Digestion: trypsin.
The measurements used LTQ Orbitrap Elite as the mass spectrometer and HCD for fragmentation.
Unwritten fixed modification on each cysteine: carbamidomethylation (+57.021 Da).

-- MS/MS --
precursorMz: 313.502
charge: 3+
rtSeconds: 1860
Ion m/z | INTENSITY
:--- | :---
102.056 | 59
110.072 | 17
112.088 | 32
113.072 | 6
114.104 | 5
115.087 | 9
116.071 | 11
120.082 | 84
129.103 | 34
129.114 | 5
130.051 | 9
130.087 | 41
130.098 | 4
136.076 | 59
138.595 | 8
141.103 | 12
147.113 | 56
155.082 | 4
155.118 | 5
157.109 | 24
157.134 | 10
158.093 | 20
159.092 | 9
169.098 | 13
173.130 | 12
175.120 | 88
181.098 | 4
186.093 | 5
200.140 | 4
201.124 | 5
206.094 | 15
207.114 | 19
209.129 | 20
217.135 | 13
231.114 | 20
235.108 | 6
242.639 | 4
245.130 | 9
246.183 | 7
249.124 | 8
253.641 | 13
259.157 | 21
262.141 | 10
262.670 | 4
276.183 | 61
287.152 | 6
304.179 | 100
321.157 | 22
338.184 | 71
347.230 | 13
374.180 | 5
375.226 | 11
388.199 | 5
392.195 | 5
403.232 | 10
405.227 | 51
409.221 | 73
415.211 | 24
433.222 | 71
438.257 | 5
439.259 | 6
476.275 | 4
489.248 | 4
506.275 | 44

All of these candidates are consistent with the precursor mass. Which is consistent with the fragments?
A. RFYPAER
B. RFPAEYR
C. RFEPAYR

C
Matching b and y ions: 2 for A, 3 for B and 7 for C.

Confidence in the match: very strong, 99%
Peak assignments: 175.120 (y1 +R), 338.184 (y2 +Y), 409.221 (y3 +A), 506.275 (y4 +P), 253.641 (y4^2), 304.179 (b2 +RF), 433.222 (b3 +E), 157.109 (y1-18), 158.093 (y1-17), 321.157 (y2-17), 392.195 (y3-17), 489.248 (y4-17), 245.130 (y4-17^2), 287.152 (b2-17), 415.211 (b3-18), 374.180 (b6-17^2), 129.114 (a1), 276.183 (a2), 405.227 (a3), 141.103 (int. PA-28), 169.098 (int. PA), 207.114 (int. AY-28), 235.108 (int. AY), 102.056 (imm. E), 112.088 (imm. R-17), 120.082 (imm. F), 136.076 (imm. Y)